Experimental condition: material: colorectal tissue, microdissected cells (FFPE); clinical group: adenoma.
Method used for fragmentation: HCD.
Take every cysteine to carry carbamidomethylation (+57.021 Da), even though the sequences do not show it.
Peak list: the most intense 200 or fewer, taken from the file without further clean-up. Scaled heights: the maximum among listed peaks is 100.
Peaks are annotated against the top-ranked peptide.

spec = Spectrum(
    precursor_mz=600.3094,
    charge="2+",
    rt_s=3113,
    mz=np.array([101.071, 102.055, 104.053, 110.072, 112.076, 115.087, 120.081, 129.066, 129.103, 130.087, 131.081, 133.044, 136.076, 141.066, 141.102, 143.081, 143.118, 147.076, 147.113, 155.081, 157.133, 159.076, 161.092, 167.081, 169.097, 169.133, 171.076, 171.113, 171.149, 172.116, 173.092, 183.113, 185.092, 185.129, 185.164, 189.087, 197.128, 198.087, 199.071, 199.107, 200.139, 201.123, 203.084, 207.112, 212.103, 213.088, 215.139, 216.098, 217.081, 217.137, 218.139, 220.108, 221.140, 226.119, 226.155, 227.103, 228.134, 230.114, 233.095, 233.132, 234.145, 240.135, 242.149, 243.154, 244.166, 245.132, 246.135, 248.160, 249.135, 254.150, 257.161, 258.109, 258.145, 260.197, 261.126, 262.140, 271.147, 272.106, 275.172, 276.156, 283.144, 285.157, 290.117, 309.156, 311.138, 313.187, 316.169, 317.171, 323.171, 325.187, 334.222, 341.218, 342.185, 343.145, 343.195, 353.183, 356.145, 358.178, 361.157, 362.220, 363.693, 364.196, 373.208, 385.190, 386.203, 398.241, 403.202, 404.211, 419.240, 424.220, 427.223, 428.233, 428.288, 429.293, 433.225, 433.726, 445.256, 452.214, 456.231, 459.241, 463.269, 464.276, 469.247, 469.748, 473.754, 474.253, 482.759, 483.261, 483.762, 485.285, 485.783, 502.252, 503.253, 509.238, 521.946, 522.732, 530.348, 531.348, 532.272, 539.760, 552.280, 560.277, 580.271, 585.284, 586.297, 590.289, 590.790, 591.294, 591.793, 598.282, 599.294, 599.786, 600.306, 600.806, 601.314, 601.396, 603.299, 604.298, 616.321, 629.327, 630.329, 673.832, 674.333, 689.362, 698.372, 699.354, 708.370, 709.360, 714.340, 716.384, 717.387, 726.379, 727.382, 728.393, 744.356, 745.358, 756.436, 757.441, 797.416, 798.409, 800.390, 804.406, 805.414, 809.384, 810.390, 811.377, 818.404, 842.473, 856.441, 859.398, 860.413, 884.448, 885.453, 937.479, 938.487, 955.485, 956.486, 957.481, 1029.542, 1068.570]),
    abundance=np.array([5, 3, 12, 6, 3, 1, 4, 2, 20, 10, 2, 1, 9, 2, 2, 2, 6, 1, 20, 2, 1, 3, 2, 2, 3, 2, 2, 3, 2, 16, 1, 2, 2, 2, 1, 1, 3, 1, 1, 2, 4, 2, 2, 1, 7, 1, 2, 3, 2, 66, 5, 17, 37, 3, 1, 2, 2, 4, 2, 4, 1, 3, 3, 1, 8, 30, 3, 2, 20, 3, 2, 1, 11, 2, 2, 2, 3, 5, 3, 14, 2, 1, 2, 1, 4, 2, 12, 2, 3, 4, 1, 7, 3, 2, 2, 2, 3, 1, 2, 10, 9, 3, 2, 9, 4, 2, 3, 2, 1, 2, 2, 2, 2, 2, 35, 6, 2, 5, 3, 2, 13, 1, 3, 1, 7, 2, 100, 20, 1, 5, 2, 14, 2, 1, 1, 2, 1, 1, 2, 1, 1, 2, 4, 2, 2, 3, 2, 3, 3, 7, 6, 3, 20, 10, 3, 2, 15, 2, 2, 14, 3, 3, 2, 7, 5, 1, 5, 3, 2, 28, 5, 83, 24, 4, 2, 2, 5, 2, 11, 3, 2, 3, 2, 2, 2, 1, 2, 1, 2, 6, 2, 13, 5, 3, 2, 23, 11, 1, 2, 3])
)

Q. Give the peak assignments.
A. 147.113 y1; 275.172 y2; 404.211 y3; 532.272 y4; 629.327 y5; 726.379 y6; 363.693 y6^2+; 797.416 y7; 884.448 y8; 955.485 y9; 1068.570 y10; 245.132 b2; 316.169 b3; 403.202 b4; 129.103 y1-18; 130.087 y1-17; 257.161 y2-18; 258.145 y2-17; 386.203 y3-18; 708.370 y6-18; 709.360 y6-17; 937.479 y9-18; 385.190 b4-18; 456.231 b5-18; 217.137 a2; 591.793 precursor-17^2+; 600.306 precursor^2+; 212.103 int. ASA-18; 230.114 int. ASA; 323.171 int. PPQ; 343.195 int. LASA; 353.183 int. SAPP; 452.214 int. PPQE; 580.271 int. PPQEQ; 101.071 imm(Q); 102.055 imm(E); 104.053 imm(M); 218.139 a2 13C; 246.135 b2 13C; 317.171 b3 13C; 364.196 y6^2+ 13C; 600.806 precursor^2+ 13C; 630.329 y5 13C; 727.382 y6 13C; 885.453 y8 13C; 938.487 y9-18 13C; 956.486 y9 13C; 957.481 y9 13C2

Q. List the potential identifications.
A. MLASAPPQEQK
Certainty: 99%